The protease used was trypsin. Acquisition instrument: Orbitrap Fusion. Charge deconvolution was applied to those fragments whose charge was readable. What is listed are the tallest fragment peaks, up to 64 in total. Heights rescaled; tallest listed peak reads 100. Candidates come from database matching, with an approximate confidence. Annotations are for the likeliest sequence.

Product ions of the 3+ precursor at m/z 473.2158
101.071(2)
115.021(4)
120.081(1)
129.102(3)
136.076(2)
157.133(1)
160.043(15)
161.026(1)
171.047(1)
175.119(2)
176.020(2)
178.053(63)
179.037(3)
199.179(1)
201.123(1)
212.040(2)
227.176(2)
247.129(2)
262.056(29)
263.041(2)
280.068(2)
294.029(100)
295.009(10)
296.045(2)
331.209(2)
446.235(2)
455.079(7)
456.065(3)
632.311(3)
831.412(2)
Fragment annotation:
- y1 +R, 175.119
- y3 +GV, 331.209
- y4 +D, 446.235
- imm Q, 101.071
- imm Y, 136.076
Candidate: GHEDYQEIDGVR (0.90)
PTMs: none; Chemical formula: C59H88N18O23; Share of listed intensity explained: 3%; Cleavages seen: 3 of 11; Residues the ladder does not order: G1-I8, G10-V11